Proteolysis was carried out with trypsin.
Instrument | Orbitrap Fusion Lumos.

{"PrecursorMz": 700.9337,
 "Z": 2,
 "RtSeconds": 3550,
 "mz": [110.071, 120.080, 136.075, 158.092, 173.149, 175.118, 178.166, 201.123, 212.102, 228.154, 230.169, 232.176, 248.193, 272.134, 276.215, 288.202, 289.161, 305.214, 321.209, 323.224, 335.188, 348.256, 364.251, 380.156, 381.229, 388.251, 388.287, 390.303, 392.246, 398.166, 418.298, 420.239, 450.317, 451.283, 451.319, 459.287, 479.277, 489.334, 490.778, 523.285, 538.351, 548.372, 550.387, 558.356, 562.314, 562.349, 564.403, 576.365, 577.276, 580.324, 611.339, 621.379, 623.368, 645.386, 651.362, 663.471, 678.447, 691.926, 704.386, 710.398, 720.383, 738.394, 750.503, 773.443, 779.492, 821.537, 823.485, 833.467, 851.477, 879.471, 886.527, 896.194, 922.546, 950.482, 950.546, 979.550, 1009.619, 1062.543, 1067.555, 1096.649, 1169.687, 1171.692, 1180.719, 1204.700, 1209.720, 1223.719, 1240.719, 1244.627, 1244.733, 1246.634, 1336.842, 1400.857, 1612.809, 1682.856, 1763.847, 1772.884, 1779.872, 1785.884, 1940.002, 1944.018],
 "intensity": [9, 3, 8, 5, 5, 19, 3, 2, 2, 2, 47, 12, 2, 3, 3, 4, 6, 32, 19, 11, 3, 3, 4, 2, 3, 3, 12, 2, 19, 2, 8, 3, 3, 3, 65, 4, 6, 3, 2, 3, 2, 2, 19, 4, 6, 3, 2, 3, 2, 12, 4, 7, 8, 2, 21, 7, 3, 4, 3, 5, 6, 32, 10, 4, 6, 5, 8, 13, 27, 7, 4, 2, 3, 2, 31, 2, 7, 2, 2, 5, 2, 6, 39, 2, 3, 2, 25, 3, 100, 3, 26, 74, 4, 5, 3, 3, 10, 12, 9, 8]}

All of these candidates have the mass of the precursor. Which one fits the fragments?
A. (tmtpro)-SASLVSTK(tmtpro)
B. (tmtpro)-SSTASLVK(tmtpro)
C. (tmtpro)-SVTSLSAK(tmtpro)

The answer is B. Series b and y, matched ions: 4 for A, 13 for B and 4 for C.

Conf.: confident
Marked peaks: 305.214 -> cleaved tag, 364.251 -> a_1+, 392.246 -> b_1+, 451.283 -> a_2+, 451.319 -> y_1+, 479.277 -> b_2+, 550.387 -> y_2+, 562.314 -> b_3-H2O+, 580.324 -> b_3+, 623.368 -> a_4+, 651.362 -> b_4+, 663.471 -> y_3+, 691.926 -> p-H2O++, 710.398 -> a_5+, 720.383 -> b_5-H2O+, 738.394 -> b_5+, 750.503 -> y_4+, 821.537 -> y_5+, 823.485 -> a_6+, 833.467 -> b_6-H2O+, 851.477 -> b_6+, 922.546 -> a_7+, 950.546 -> b_7+, 1009.619 -> y_7+, 1400.857 -> p+